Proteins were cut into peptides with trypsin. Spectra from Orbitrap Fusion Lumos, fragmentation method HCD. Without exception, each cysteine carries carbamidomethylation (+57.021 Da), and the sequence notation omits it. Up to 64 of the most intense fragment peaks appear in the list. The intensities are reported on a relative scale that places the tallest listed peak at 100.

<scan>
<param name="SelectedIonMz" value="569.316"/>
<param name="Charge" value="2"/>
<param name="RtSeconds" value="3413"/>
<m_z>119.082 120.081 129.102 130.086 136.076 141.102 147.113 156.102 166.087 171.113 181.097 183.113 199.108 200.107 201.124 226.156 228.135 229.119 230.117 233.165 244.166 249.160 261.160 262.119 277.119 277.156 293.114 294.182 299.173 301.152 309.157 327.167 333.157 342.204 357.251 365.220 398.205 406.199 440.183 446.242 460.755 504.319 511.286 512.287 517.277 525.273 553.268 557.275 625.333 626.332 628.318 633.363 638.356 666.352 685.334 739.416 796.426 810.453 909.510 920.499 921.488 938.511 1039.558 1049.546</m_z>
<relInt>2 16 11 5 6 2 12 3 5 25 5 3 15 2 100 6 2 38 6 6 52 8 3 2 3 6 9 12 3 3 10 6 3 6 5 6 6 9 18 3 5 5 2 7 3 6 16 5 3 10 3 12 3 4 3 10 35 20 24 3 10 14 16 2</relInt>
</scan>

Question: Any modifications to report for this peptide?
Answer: None.

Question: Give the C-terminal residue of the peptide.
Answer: Lysine, symbol K.

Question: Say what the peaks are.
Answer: y1 147.113, y2 244.166, y3 357.251, y4 504.319, y5 633.363, y6 796.426, y7 909.510, b2 229.119, b3 342.204, y1-H2O 129.102, y1-NH3 130.086, y2-H2O 226.156, a2 201.124, int. FI-CO 233.165, int. IY-CO 249.160, int. FI 261.160, int. EF 277.119, int. IY 277.156, int. YE 293.114, int. IYE 406.199, int. YEF 440.183, int. IYEF 553.268, immonium F 120.081, immonium Y 136.076

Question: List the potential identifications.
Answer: DIIYEFIPK
How sure: near certain

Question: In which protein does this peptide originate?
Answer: AT4G23670 protein (At4g23670, Q9SUR0), residues 99 to 107; it is shared, with other genes numbering 1.